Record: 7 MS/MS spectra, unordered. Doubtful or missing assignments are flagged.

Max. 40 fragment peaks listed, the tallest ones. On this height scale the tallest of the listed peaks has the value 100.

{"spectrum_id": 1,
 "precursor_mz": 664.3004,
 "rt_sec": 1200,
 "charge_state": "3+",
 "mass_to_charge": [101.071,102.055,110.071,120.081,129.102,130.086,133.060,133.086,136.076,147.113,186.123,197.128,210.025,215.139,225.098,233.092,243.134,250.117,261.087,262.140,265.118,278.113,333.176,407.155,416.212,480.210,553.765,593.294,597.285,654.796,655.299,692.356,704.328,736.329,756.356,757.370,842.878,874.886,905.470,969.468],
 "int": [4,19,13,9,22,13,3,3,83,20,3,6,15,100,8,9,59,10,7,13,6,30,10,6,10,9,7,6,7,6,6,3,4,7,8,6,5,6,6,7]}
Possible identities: no reliable match

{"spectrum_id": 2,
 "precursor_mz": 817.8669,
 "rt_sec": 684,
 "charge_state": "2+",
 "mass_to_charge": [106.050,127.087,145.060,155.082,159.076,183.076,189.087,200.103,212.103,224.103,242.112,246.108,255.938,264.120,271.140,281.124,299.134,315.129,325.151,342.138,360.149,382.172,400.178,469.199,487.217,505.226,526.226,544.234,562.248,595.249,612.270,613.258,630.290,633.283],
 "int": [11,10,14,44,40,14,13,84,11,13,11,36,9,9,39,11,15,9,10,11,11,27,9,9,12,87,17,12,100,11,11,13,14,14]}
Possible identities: no reliable match

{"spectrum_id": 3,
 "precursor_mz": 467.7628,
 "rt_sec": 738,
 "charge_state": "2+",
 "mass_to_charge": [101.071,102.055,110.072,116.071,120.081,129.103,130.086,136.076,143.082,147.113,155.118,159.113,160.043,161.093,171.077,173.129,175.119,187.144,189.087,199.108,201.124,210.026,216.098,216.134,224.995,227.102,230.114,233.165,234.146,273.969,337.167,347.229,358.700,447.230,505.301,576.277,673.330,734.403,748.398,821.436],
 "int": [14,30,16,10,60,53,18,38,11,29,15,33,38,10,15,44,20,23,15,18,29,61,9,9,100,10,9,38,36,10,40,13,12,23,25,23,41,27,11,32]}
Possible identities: unknown

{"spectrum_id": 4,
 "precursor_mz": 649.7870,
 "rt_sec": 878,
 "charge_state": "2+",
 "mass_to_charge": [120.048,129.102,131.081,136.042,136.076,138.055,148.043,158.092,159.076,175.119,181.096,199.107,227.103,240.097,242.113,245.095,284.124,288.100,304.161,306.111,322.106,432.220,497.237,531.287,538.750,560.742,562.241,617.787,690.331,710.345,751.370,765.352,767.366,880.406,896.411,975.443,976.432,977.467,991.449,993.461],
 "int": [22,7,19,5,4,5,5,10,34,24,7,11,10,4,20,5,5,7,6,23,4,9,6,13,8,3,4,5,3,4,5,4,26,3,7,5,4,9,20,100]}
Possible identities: no confident match

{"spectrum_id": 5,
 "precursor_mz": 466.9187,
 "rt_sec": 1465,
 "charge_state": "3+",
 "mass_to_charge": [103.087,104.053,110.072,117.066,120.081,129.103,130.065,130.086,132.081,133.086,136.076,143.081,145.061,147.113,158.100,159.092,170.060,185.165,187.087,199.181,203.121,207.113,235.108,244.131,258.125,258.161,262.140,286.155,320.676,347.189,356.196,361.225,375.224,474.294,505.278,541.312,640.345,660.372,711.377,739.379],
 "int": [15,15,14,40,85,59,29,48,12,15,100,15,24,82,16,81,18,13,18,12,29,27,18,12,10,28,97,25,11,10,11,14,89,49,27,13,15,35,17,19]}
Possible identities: unassigned

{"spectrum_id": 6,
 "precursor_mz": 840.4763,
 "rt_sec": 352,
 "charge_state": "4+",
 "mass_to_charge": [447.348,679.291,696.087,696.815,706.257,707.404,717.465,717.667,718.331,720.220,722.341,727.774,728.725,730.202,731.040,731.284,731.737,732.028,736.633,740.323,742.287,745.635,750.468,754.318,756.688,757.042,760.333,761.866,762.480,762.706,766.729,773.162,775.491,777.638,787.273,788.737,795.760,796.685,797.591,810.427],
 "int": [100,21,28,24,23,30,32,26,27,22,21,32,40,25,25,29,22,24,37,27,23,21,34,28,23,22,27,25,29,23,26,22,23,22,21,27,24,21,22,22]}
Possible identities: not identified

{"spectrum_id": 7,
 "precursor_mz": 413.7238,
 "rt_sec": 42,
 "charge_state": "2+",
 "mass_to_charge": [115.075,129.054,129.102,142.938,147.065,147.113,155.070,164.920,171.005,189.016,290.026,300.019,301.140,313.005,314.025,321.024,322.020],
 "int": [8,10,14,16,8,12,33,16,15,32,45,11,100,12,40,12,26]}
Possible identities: no confident match

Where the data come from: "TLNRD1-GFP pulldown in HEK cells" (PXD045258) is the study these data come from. Source species: Homo sapiens. Conditions of this sample: strain: HEK293T; material: cell lysate; genotype: transient expression of GFP; treatment: GFP bait (control); medium: DMEM with 10% fetal bovine serum; extract: GFP-Trap pulldown. Proteins were proteolysed with trypsin. Spectra were recorded on Orbitrap Fusion Lumos using HCD fragmentation.